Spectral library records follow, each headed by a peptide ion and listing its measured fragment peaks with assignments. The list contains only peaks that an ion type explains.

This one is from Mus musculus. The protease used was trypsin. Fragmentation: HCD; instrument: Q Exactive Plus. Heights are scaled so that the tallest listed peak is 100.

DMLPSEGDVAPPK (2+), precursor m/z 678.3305
102.055 18 immonium E
129.102 31 y1-H2O
130.086 19 y1-NH3
147.112 31 y1
219.079 79 a2
244.165 31 y2
247.074 90 b2
286.139 8 internal-DVA
341.218 100 y3
412.254 10 y4
486.181 9 internal-PSEGD
498.750 42 y10^2+
683.370 9 y7
812.412 8 y8
899.445 37 y9
996.497 81 y10
Confidence in the match: secure, 99%